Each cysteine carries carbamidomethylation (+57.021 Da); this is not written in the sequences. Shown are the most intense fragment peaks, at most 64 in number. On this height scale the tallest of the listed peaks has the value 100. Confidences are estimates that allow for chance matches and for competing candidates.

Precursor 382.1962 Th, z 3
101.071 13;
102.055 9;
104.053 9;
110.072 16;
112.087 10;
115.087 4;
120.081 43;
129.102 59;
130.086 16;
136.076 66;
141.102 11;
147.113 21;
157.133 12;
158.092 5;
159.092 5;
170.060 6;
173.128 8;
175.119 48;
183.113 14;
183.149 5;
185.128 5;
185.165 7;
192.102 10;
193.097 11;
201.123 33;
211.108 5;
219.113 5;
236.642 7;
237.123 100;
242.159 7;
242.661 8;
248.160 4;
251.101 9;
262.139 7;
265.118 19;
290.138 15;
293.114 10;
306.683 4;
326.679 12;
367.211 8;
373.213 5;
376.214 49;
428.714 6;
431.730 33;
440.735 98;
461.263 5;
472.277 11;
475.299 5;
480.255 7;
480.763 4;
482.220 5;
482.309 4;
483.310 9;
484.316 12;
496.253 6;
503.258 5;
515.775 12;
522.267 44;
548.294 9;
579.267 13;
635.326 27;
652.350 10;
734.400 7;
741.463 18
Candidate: TYEVSSFRR
Reliability: 99%
Lower-ranked matches: nothing close
Elemental formula: C50H77N15O16; Calculated mass: 1143.5673 Da; Precursor mass error: -0.4 ppm; Explained intensity: 57%; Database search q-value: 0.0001; Organism: Mus musculus; Neutral mass: 1143.567 Da; Residues the ladder does not order: S5-R8
Identified fragments: 102.055 is imm(E) | 112.087 is imm(R-NH3) | 120.081 is imm(F) | 136.076 is imm(Y) | 158.092 is y1-NH3 | 175.119 is y1 | 237.123 is a2 | 265.118 is b2 | 293.114 is internal-YE | 326.679 is y5^2 | 367.211 is y6-H2O^2 | 376.214 is y6^2 | 431.730 is y7-H2O^2 | 440.735 is y7^2 | 461.263 is y3-NH3 | 522.267 is y8^2 | 548.294 is y4-NH3 | 635.326 is y5-NH3 | 652.350 is y5 | 734.400 is y6-NH3

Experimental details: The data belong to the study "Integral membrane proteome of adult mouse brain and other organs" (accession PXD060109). Organism of origin: Mus musculus. The sample: genotype: wild type; material: kidney; extract: integral membrane fraction (carbonate-extracted); time: adult. Proteins were proteolysed with trypsin.